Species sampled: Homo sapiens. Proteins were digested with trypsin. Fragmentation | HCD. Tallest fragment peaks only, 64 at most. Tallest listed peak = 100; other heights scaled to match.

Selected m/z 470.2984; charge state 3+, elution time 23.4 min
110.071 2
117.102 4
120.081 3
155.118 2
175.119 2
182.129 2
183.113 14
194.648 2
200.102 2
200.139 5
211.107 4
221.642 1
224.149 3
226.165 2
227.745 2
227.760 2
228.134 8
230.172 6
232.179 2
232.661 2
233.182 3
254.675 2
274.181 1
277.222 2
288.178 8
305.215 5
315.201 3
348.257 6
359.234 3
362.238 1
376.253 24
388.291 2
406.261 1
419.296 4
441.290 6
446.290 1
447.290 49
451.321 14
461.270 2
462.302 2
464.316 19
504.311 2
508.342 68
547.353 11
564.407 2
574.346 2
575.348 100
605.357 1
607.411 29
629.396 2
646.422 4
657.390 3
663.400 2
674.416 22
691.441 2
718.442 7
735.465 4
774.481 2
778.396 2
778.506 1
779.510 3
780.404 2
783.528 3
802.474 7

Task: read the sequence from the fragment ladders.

Precursor: m/z 470.2984; charge: 3+; neutral mass: 1407.873 Da.

y series (read from the C-terminus; start 19.018, water plus a proton):
y1 451.321: +432.303 = K(+304.21)
y2 508.342: +57.021 = G
y3 607.411: +99.069 = V
y4 735.465: +128.054 = Q
MH+ minus the last y ion: 673.42 = a gap of unknown composition

b ions, from the N-terminus, starting at a proton (1.007):
b1 376.253: +375.246 = A with the terminal +304.21
b2 447.290: +71.037 = A
b3 575.348: +128.058 = Q
b4 674.416: +99.068 = V
b5 802.474: +128.058 = Q
Last b -> MH+ - H2O (whole peptide): 588.40 = perhaps K(+304.21) + R (order unknown)

The matched peptide reads [TMTpro]-AAQVQVGK[TMTpro] and has a calculated mass of 1407.869 Da.

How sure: high, 99%
Explained peaks:
* 451.321 = y1 +K[TMTpro]
* 226.165 = y1^2
* 508.342 = y2 +G
* 254.675 = y2^2
* 607.411 = y3 +V
* 735.465 = y4 +Q
* 376.253 = b1 +[TMTpro]-A
* 447.290 = b2 +A
* 575.348 = b3 +Q
* 674.416 = b4 +V
* 802.474 = b5 +Q
* 718.442 = y4-NH3
* 657.390 = b4-NH3
* 348.257 = a1
* 419.296 = a2
* 547.353 = a3
* 646.422 = a4
* 774.481 = a5
* 200.102 = int. AQ
* 200.139 = int. QV-CO
* 228.134 = int. QV
* 305.215 = intact tag